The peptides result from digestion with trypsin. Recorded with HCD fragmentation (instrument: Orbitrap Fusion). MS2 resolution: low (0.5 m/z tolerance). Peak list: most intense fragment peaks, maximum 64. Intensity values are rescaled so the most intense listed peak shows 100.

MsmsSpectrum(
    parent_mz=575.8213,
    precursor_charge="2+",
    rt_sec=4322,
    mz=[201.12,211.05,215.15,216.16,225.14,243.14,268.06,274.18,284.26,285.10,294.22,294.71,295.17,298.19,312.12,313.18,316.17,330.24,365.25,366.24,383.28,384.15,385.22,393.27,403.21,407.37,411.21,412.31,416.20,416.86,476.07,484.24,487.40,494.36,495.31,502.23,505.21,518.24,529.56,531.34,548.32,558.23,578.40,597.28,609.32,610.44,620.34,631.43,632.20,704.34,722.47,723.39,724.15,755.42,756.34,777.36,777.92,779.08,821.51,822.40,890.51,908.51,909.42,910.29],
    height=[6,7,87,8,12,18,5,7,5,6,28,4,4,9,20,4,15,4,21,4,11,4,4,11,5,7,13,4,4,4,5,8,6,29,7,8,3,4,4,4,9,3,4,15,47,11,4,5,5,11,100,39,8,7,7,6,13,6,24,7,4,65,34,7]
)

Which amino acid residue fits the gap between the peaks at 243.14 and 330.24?
A residue mass of 87.03, that of serine (S), matches the observed gap of 87.10.

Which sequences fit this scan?
ELSVIDSIFK
Posterior probability: 99%
Also possible: none close

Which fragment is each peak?
215.15 = a2, 225.14 = b2-H2O, 243.14 = b2, 294.22 = y2, 312.12 = b3-H2O, 330.24 = b3, 407.37 = y3, 411.21 = b4-H2O, 412.31 = b4-H2O 13C, 494.36 = y4, 495.31 = y4 13C, 609.32 = y5, 610.44 = y5 13C, 704.34 = y6-H2O, 722.47 = y6, 723.39 = y6 13C, 821.51 = y7, 822.40 = y7 13C, 890.51 = y8-H2O, 908.51 = y8, 909.42 = y8 13C

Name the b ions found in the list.
b2 and b3.

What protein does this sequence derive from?
Eukaryotic translation initiation factor 6-2 (EIF6-2, Q9M060), residues 214 to 223.